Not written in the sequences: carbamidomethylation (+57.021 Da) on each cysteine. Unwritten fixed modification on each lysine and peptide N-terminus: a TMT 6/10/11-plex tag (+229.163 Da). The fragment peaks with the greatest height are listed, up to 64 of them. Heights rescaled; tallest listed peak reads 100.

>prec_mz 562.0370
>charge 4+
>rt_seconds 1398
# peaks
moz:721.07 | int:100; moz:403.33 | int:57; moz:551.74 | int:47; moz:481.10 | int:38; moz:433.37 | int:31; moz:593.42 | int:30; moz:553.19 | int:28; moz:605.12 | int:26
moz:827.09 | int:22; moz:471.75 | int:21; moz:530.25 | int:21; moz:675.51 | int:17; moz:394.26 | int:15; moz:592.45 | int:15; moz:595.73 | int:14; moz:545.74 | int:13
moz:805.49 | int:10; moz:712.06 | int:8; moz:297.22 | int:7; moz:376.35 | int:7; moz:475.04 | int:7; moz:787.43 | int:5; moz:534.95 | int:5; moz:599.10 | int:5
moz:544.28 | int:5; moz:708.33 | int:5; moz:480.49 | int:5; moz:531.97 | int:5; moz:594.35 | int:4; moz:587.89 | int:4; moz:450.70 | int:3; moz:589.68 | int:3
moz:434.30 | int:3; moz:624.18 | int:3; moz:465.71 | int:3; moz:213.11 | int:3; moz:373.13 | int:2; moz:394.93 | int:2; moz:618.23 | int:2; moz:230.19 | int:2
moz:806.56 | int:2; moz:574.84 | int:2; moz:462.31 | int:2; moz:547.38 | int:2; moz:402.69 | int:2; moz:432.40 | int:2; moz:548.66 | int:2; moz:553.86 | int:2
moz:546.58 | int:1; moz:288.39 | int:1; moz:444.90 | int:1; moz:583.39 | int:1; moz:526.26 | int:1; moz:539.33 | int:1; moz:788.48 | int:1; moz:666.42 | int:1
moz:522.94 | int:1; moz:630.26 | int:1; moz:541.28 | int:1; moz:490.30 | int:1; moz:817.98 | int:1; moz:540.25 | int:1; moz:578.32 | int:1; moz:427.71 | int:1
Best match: IHTGERPYPCPDCGK
ID confidence: high
Modifications: only the fixed ones
Chemical formula: C91[13C]8H155N25[15N]2O28S2
Calculated monoisotopic mass: 2244.1185 Da
Intensity explained: 65%
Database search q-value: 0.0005
From protein: Zinc finger protein 574 (ZNF574, Q6ZN55)
Taxon: Homo sapiens
Neutral mass: 2244.119 Da
Residues the ladder does not order: I1-H2, T3-Y8, P9-C10
Explained peaks:
| m/z | ion |
|---|---|
| 376.35 | y1+ |
| 403.33 | y5++ |
| 433.37 | y2+ |
| 434.30 | y2+ isotope |
| 480.49 | b2+ |
| 481.10 | b10+++ |
| 531.97 | y7++ |
| 551.74 | b12+++ |
| 592.45 | b8++ |
| 593.42 | y3+ |
| 594.35 | y3+ isotope |
| 605.12 | b13+++ or y8-NH3++ |
| 708.33 | y4+ |
| 721.07 | b10++ |
| 787.43 | y5-H2O+ |
| 788.48 | y5-H2O+ isotope |
| 805.49 | y5+ |
| 806.56 | y5+ isotope |
| 827.09 | b12++ |

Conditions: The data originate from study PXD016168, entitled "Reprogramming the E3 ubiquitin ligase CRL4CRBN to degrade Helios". Sample organism: Homo sapiens. Peptides were produced with trypsin as the protease. Which instrument and fragmentation? Orbitrap Fusion Lumos and CID. The fragment scans are low resolution (about ±0.5 m/z).